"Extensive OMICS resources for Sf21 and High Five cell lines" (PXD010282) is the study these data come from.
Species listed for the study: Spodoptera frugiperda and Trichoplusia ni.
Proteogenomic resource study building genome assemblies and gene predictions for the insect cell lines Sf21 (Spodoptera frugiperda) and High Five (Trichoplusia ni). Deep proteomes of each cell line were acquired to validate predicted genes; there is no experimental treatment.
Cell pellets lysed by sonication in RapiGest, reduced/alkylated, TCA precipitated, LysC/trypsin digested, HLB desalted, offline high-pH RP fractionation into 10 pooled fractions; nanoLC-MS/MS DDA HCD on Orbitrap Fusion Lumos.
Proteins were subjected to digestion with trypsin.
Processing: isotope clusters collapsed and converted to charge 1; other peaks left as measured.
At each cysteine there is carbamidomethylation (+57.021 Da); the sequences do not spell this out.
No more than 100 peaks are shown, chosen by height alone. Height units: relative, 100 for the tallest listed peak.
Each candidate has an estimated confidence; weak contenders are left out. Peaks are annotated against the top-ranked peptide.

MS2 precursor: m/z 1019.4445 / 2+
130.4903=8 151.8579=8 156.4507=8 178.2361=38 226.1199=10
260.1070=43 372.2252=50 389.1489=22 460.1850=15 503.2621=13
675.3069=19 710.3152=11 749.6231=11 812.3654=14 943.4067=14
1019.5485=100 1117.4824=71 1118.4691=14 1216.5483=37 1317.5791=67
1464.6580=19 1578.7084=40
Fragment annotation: y3 372.2252; y4 503.2621; y6 675.3069; y7 812.3654; y8 943.4067; y10 1117.4824; y11 1216.5483; y12 1317.5791; y13 1464.6580; y14 1578.7084; b2 260.1070; b3 389.1489; b4 460.1850; int PQ 226.1199
Suggested sequence: MQEANFTVSSMHGDMPQK
Match probability: 99%
Modifications: none; Monoisotopic mass: 2036.8754 Da; Precursor error: -0.5 ppm; Bonds covered: 12 of 17; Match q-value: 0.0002